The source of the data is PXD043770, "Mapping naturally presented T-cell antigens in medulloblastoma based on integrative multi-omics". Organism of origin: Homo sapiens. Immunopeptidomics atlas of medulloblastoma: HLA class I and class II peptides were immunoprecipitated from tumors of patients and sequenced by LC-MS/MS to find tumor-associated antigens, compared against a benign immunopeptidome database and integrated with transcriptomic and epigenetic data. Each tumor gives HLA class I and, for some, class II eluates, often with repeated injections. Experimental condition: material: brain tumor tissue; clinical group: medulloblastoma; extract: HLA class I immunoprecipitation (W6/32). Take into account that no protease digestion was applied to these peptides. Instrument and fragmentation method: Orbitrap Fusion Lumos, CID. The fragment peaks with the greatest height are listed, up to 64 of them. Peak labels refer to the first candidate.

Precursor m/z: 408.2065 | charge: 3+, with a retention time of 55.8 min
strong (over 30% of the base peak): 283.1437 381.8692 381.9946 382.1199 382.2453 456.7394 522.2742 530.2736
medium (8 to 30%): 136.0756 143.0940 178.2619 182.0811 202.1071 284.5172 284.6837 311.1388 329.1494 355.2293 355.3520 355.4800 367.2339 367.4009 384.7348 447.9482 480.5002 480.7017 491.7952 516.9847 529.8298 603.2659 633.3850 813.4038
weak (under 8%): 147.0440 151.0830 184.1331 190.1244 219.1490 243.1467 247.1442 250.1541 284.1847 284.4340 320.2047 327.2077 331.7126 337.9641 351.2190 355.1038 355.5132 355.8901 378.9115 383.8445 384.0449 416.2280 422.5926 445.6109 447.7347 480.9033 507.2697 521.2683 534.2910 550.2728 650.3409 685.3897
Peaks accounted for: 136.08 (immonium Y), 182.08 (y1+), 283.14 (a2+), 311.14 (b2+), 329.15 (y2+), 447.73 (b7++), 456.74 (y7++), 521.27 (b8++), 530.27 (y8++), 603.27 (y4+), 813.40 (y6+)
Suggested sequence: YFVPLHHFY (confidence 0.99)
Mods: none; Precursor mass error: +0.5 ppm; Backbone bonds with an ion: 6 of 8; Species: Homo sapiens; Order not shown by the fragments: P4-L5